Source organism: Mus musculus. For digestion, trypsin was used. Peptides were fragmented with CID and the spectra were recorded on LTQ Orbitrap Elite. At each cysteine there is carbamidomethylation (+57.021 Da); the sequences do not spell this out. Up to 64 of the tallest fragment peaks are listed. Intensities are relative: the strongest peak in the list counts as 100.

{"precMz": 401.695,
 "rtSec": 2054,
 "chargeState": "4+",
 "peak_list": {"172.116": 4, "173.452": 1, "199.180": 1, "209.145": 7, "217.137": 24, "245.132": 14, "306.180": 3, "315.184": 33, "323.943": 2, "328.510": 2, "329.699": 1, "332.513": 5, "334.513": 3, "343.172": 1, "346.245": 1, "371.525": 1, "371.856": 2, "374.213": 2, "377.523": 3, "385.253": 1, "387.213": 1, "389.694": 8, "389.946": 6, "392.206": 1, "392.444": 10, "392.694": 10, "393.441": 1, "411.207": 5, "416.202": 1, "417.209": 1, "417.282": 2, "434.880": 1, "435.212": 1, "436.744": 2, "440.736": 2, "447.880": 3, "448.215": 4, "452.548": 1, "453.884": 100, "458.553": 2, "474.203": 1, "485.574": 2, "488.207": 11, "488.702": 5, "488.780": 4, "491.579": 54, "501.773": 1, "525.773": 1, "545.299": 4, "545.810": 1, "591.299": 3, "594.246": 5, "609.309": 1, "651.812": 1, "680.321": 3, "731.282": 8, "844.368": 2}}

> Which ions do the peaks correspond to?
[(346.245, "y3 +AKK"), (417.282, "y4 +A"), (209.145, "y4 2+"), (315.184, "y6 2+ +PD"), (436.744, "y8 2+ +KD"), (334.513, "y9 3+ +E"), (651.812, "y12 2+ +GDE"), (434.880, "y12 3+"), (680.321, "y13 2+ +G"), (453.884, "y13 3+"), (491.579, "y14 3+ +L"), (245.132, "b2 +ML"), (474.203, "b5 +GGD"), (488.207, "b9 2+"), (594.246, "b11 2+ +PD"), (306.180, "y6-H2O 2+"), (217.137, "a2"), (435.212, "y12 3+ isotope")]

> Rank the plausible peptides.
MLGGDEEKDPDAAKK - 99%

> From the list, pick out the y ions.
y3, y4, y6, y8, y9, y12, y13 and y14.

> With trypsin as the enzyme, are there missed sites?
2 (after K8 and K14).